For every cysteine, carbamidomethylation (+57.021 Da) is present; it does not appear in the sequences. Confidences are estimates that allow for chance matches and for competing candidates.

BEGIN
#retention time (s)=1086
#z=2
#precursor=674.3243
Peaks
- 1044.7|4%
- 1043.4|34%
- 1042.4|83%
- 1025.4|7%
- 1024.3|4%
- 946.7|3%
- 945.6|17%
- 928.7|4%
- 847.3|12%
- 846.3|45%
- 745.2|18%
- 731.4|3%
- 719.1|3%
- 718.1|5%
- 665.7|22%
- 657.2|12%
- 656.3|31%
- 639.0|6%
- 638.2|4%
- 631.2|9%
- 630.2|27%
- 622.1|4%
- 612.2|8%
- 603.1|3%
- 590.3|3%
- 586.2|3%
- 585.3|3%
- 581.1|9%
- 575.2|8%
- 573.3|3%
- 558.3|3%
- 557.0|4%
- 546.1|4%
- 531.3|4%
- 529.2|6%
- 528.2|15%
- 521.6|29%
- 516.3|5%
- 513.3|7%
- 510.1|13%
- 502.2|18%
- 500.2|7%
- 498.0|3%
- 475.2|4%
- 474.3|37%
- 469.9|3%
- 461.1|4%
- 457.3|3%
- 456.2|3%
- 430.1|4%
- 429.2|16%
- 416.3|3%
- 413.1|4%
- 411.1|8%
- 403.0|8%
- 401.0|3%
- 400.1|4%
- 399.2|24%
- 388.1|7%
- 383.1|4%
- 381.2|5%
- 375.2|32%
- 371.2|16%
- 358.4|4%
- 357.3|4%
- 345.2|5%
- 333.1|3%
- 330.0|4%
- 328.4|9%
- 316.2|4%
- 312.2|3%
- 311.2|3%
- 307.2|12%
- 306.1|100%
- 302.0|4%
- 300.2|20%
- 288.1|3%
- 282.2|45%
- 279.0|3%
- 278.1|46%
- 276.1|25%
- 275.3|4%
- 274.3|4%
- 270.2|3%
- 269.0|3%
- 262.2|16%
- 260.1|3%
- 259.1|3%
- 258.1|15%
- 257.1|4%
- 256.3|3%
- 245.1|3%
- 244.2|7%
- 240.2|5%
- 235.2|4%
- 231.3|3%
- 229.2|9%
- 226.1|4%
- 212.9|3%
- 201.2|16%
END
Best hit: [Gln->pyro-Glu]-QGHPVTDNQNVR
Confidence: confident, 99%
Formula: C55H86N20O20; Monoisotopic mass: 1346.6327 Da; Share of listed intensity explained: 47%; From protein: Catalase X (katX, P94377); Location: 39-50; Residues the ladder does not order: Q1-H3, N10-R12
Fragment matches: {"388.1": "y3", "516.3": "y4", "630.2": "y5", "745.2": "y6", "846.3": "y7", "1042.4": "y9", "521.6": "y9 2+", "306.1": "b3", "403.0": "b4", "502.2": "b5", "603.1": "b6", "257.1": "y2-NH3", "371.2": "y3-NH3", "612.2": "y5-H2O", "1025.4": "y9-NH3", "288.1": "b3-H2O", "278.1": "a3", "375.2": "a4", "575.2": "a6", "631.2": "y5 isotope", "847.3": "y7 isotope", "1043.4": "y9 isotope"}

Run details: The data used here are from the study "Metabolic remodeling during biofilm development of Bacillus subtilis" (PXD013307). The specimen is from Bacillus subtilis subsp. subtilis NCIB 3610 = ATCC 6051 = DSM 10. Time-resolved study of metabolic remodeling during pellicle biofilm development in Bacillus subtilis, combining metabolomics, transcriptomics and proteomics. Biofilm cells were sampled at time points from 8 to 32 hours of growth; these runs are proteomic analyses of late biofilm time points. Conditions of this sample: strain: NCIB 3610; material: pellicle biofilm cells; time: 32 h. Peptides were generated by digestion with trypsin. The method of fragmentation was HCD. Fragments were measured at unit resolution, so match them within 0.5 m/z.